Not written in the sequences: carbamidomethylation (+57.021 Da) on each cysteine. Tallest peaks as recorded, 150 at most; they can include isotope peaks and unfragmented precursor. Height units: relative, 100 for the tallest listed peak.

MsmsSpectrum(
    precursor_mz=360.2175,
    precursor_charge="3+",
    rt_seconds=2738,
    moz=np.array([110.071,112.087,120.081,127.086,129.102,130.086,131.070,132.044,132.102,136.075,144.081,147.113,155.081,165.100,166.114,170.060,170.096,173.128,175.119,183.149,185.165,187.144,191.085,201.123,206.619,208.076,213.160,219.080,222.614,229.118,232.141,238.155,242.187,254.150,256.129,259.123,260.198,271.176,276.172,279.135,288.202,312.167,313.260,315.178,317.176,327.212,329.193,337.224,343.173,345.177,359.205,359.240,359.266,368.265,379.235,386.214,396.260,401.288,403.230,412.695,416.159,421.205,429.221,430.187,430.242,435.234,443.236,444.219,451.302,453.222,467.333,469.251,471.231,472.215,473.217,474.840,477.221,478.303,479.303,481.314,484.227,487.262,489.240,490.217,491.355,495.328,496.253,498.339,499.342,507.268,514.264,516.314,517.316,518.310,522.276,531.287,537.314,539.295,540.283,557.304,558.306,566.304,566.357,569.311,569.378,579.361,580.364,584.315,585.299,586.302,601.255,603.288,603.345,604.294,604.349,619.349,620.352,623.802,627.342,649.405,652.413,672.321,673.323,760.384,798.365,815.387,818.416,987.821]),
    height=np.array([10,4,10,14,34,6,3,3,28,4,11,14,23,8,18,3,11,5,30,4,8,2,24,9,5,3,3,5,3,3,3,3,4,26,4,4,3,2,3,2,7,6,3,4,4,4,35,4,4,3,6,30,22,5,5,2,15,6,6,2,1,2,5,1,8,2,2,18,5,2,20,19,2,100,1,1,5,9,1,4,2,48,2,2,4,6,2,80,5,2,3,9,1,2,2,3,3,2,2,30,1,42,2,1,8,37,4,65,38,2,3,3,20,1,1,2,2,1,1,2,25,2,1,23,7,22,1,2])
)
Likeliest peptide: KIPGVPGTPGR, probability 0.99
Backbone bonds with an ion: 8 of 10
Stretches of unproven order: K1-I2, P3-G4
Interpreted peaks: 175.119 (y1), 232.141 (y2), 329.193 (y3), 165.100 (y3(2+)), 430.242 (y4), 487.262 (y5), 584.315 (y6), 242.187 (b2), 396.260 (b4), 495.328 (b5), 649.405 (b7), 312.167 (y3-NH3), 206.619 (y4-H2O(2+)), 469.251 (y5-H2O), 566.304 (y6-H2O), 379.235 (b4-NH3), 478.303 (b5-NH3), 368.265 (a4), 467.333 (a5), 254.150 (internal-PGV), 256.129 (internal-PGT), 112.087 (imm. R-NH3), 479.303 (b5-NH3 M+1)

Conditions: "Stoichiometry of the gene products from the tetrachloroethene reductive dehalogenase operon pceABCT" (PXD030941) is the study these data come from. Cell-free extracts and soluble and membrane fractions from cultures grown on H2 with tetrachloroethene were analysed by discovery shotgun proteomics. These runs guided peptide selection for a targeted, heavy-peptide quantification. Digestion: trypsin. Tandem mass spectra were obtained on Orbitrap Exploris 480.